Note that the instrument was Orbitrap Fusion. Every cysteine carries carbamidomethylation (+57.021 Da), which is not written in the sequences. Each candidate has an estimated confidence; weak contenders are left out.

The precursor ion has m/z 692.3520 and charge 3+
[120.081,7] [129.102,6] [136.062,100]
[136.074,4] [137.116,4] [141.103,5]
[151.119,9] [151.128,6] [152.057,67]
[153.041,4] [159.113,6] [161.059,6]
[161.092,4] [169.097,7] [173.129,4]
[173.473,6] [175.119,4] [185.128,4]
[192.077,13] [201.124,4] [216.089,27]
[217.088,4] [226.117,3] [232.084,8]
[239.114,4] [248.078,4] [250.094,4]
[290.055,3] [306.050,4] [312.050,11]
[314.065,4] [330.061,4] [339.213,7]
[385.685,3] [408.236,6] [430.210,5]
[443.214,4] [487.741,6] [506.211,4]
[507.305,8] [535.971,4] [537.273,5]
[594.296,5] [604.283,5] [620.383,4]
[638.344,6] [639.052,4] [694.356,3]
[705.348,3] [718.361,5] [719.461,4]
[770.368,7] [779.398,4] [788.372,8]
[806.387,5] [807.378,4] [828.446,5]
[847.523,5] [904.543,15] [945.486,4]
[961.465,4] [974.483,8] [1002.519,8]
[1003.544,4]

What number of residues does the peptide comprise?
It contains 20 residues.

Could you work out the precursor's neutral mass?
Result 2074.034 Da; calc: (m/z − 1.00728) × 3.

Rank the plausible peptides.
THHDLTTPAVGGAVLVS[Phospho]PSK[Label:13C(6)15N(2)] (98%)

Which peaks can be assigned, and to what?
137.116 -> y1-H2O, 239.114 -> b2, 339.213 -> y3, 408.236 -> y4-H3PO4, 443.214 -> b8-H2O(2+), 487.741 -> b9(2+), 506.211 -> y4, 507.305 -> y5-H3PO4, 537.273 -> b10(2+), 594.296 -> b12(2+), 604.283 -> b5, 620.383 -> y6-H3PO4, 705.348 -> b6, 718.361 -> y6, 719.461 -> y7-H3PO4, 788.372 -> b7-H2O, 806.387 -> b7, 807.378 -> b7 iso1, 847.523 -> y9-H3PO4, 904.543 -> y10-H3PO4, 945.486 -> y9, 974.483 -> b9, 1002.519 -> y10

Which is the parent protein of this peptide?
Nuclear protein MDM1 (MDM1, Q8TC05), residues 527 to 546.

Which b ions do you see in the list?
b2, b5, b6, b7, b9, b10 and b12.